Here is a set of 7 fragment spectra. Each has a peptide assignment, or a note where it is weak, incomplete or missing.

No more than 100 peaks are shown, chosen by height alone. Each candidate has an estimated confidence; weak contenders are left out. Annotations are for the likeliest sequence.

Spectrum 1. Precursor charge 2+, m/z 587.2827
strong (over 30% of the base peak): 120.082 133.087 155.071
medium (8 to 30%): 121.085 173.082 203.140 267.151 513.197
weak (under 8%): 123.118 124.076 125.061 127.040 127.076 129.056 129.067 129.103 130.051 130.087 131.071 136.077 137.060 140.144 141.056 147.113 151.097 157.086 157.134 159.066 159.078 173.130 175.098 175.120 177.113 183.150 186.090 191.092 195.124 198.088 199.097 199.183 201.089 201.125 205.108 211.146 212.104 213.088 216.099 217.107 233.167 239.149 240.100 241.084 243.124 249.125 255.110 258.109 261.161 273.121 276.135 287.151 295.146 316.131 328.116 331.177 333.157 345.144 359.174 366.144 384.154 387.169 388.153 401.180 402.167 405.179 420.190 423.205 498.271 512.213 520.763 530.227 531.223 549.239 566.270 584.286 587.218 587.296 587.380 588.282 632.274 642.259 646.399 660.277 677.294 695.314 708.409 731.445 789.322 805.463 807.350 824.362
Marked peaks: 203.140 -> y2; 295.146 -> b2; 423.205 -> b3; 695.314 -> b6; 824.362 -> b7; 267.151 -> a2; 255.110 -> QGS-H2O internal; 273.121 -> QGS internal; 333.157 -> FQG internal; 345.144 -> SQE internal; 387.169 -> QEF-H2O internal; 401.180 -> QGSQ internal; 402.167 -> GSQE internal; 405.179 -> QEF internal; 420.190 -> FQGS internal; 120.082 -> F immonium; 121.085 -> F immonium M+1
Best candidate: FFQGSQEFLA
Posterior probability: 40%
Could also be: something unlisted 60%

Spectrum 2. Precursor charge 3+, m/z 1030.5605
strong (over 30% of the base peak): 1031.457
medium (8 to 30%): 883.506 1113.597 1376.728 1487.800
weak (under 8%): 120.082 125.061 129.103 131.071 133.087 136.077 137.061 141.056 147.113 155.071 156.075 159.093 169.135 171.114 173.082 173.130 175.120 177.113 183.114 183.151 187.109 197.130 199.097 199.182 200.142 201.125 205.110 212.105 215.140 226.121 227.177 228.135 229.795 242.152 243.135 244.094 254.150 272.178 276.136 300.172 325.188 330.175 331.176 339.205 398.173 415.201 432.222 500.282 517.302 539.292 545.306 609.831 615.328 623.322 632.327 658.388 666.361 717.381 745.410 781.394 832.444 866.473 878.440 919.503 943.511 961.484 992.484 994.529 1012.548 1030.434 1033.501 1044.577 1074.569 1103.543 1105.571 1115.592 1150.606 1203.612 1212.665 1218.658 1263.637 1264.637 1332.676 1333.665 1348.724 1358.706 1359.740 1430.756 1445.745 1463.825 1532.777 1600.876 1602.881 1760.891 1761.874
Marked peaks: 175.120 -> y1; 432.222 -> y3; 545.306 -> y4; 658.388 -> y5; 883.506 -> y7; 1012.548 -> y8; 1113.597 -> y9; 1212.665 -> y10; 1359.740 -> y11; 1430.756 -> y12; 1487.800 -> y13; 1600.876 -> y14; 919.503 -> b9; 1263.637 -> b12; 632.327 -> b12++; 1376.728 -> b13; 745.410 -> b14++; 1602.881 -> b15; 415.201 -> y3-NH3; 866.473 -> y7-NH3; 994.529 -> y8-H2O; 254.150 -> b3-H2O; 623.322 -> b12-H2O++; 1358.706 -> b13-H2O; 1348.724 -> a13; 171.114 -> IG internal; 173.130 -> SL-CO internal; 183.114 -> SL-H2O internal; 199.182 -> LI-CO internal; 200.142 -> NL-CO internal; 201.125 -> SL internal; 212.105 -> PN internal; 226.121 -> PQ internal; 227.177 -> LI internal; 228.135 -> NL internal; 242.152 -> QI internal; 244.094 -> EN internal; 276.136 -> GAF internal; 325.188 -> LPN internal; 339.205 -> PQI internal; 120.082 -> F immonium; 1264.637 -> b12 M+1
Best candidate: ASLPNLSHVTENLIIGAFVTEPQIIQER
Posterior probability: 99%
PTMs: none | Monoisotopic mass: 3088.6557 Da | Precursor error: +1.3 ppm | Explained intensity: 37% | Cleavages seen: 15 of 27

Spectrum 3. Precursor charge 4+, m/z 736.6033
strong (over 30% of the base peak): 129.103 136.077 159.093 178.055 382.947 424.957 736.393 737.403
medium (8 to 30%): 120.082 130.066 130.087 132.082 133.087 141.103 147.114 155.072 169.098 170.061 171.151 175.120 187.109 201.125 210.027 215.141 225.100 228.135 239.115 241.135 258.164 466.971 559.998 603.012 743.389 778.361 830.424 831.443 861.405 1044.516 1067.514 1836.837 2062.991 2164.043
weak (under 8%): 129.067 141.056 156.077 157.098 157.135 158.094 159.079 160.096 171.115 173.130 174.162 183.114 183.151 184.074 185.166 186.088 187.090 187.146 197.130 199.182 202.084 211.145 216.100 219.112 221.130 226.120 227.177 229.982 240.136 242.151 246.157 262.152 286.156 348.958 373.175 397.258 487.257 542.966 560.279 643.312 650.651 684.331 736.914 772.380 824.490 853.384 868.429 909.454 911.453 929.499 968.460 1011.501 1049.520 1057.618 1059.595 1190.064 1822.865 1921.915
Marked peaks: none made
Best candidate: unknown

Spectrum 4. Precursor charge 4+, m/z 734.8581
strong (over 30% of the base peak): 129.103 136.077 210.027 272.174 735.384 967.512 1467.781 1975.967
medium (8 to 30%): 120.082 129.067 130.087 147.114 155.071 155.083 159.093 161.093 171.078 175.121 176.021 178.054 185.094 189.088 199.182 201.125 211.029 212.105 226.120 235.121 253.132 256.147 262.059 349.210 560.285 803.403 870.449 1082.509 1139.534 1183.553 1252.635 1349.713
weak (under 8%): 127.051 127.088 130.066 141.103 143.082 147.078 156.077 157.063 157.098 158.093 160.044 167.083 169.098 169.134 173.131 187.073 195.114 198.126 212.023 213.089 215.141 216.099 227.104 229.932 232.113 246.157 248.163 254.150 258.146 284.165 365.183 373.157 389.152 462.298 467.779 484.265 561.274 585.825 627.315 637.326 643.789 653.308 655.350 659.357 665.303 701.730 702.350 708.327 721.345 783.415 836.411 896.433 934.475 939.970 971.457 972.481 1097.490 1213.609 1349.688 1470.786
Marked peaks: 147.114 -> y1; 248.163 -> y2; 349.210 -> y3; 462.298 -> y4; 783.415 -> y7; 870.449 -> y8; 967.512 -> y9; 484.265 -> y9++; 1252.635 -> y12; 1349.688 -> y13; 189.088 -> b2; 129.103 -> y1-H2O; 130.087 -> y1-NH3; 971.457 -> y18-H2O++; 171.078 -> b2-H2O; 284.165 -> b3-H2O; 161.093 -> a2; 120.082 -> F immonium
Best candidate: TSIGPAESHPHTPQM[Oxidation]PPSTPSSSFLTTK
Posterior probability: 85%
Could also be: something unlisted 15%
PTMs: oxidation on M15 | Monoisotopic mass: 2935.4022 Da | Precursor error: +0.4 ppm | Explained intensity: 19% | Cleavages seen: 10 of 27

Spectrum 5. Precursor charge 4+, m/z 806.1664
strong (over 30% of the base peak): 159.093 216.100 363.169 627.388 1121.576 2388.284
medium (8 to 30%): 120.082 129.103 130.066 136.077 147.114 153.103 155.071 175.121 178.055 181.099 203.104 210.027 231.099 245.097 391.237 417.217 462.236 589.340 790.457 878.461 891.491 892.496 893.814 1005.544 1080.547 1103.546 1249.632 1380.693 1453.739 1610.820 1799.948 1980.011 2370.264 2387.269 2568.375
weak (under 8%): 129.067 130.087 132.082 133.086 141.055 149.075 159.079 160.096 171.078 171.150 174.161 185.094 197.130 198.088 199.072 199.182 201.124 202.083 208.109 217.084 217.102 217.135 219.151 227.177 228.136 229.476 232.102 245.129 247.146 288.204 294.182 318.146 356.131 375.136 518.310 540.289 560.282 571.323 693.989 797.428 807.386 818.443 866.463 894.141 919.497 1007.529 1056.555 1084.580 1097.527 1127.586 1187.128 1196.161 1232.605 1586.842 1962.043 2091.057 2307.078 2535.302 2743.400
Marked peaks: 147.114 -> y1; 294.182 -> y2; 391.237 -> y3; 589.340 -> y5; 818.443 -> y7; 919.497 -> y8; 1056.555 -> y9; 1127.586 -> y10; 1453.739 -> y13; 2388.284 -> y22; 2535.302 -> y23; 1380.693 -> y25++; 216.100 -> b2; 363.169 -> b3; 462.236 -> b4; 878.461 -> b24+++; 129.103 -> y1-H2O; 130.087 -> y1-NH3; 571.323 -> y5-H2O; 2370.264 -> y22-H2O; 2568.375 -> y24-CH4SO; 2743.400 -> y25-NH3; 198.088 -> b2-H2O; 199.072 -> b2-NH3; 120.082 -> F immonium; 217.102 -> b2 M+1
Best candidate: TNFVQPM[Oxidation]PGEGLR[Dimethyl]PSLPTQAHTTQPTPFK
Posterior probability: 75%
Could also be: something unlisted 25%

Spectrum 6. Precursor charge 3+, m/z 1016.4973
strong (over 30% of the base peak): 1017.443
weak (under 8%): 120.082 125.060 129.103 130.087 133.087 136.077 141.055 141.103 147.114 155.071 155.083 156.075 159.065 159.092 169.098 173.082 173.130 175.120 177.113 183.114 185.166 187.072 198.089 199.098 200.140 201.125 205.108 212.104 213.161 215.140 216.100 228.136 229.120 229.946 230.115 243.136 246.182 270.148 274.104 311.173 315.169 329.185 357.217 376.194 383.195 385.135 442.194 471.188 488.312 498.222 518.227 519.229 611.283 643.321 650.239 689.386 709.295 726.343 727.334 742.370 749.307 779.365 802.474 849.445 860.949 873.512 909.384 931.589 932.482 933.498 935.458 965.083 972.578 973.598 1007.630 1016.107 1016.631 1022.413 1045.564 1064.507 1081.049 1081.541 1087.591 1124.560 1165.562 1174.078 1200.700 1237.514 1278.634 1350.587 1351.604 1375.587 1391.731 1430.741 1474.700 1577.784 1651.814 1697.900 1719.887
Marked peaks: 147.114 -> y1; 246.182 -> y2; 488.312 -> y4; 689.386 -> y6; 802.474 -> y7; 873.512 -> y8; 972.578 -> y9; 1200.700 -> y11; 1430.741 -> y13; 1697.900 -> y16; 1081.049 -> y21++; 1174.078 -> y23++; 201.125 -> b2; 329.185 -> b3; 1350.587 -> b14; 129.103 -> y1-H2O; 130.087 -> y1-NH3; 357.217 -> y3-H2O; 1165.562 -> y23-NH3++; 183.114 -> b2-H2O; 311.173 -> b3-H2O; 173.130 -> a2; 212.104 -> AGT-H2O internal; 230.115 -> AGT internal; 274.104 -> SGE internal; 315.169 -> LSN internal; 383.195 -> VGEP internal; 498.222 -> PGLDD internal
Best candidate: LSQSGEVGEPAGTDPGLDDLDVALSNLEVK plus a sodium ion in place of a proton (+21.982 Da), site not determined
Posterior probability: 90%

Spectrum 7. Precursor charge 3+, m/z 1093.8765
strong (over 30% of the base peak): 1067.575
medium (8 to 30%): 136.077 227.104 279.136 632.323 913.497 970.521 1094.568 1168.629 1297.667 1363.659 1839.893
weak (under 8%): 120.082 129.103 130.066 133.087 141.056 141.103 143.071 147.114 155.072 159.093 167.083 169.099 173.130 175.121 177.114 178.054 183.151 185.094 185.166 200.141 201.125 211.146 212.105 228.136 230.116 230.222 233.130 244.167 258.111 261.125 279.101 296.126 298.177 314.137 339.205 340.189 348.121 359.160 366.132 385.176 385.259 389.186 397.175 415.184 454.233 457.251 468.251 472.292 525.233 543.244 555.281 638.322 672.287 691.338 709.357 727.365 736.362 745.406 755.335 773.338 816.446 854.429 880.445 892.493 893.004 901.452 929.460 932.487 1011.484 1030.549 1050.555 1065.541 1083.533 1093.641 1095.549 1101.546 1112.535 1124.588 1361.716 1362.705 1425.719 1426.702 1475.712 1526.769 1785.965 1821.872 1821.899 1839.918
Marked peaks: 175.121 -> y1; 385.259 -> y3; 472.292 -> y4; 632.323 -> y5; 745.406 -> y6; 816.446 -> y7; 913.497 -> y8; 457.251 -> y8++; 970.521 -> y9; 1067.575 -> y10; 1168.629 -> y11; 1297.667 -> y12; 1425.719 -> y13; 1526.769 -> y14; 1839.893 -> y17; 201.125 -> b2; 929.460 -> b9; 1101.546 -> b11; 228.136 -> y4-NH3++; 1050.555 -> y10-NH3; 1821.872 -> y17-H2O; 454.233 -> b5-H2O; 1083.533 -> b11-H2O; 173.130 -> a2; 141.103 -> AP-CO internal; 167.083 -> SP-H2O internal; 169.099 -> AP internal; 183.151 -> PI-CO internal; 185.094 -> SP internal; 211.146 -> PI internal; 212.105 -> TQ-H2O internal; 227.104 -> PE internal; 230.116 -> TQ internal; 258.111 -> QE internal; 296.126 -> PSE-H2O internal; 298.177 -> SPI internal; 314.137 -> PSE internal; 339.205 -> PIQ internal; 340.189 -> PEL internal; 359.160 -> ETQ internal; 385.176 -> ETPG internal; 415.184 -> PSET internal; 468.251 -> PIQE internal; 543.244 -> PSETQ internal; 555.281 -> PIQES internal; 672.287 -> PSETQE internal
Best candidate: SLSSPIQESTAPELPSETQETPGPALC[Carbamidomethyl]SPLR
Posterior probability: 99%
PTMs: carbamidomethylation on C27 | Monoisotopic mass: 3278.5977 Da | Precursor error: +3.1 ppm | Explained intensity: 59% | Cleavages seen: 17 of 30

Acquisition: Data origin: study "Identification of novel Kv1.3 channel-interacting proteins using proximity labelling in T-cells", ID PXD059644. Organism(s): Homo sapiens. Proximity-labelling proteomics to find proteins interacting with the Kv1.3 potassium channel in Jurkat T cells. TurboID was fused to the N or C terminus of Kv1.3, or to a C-terminal fusion lacking the PDZ-binding motif, and stably expressed. Biotinylated proteins (streptavidin pull-down) and whole-cell proteomes were compared with untransduced control cells (n=3 per group). The peptides result from digestion with trypsin. The peptides were measured on Q Exactive. The peak lists were processed by MaxQuant, which moves fragments of known charge to their 1+ m/z.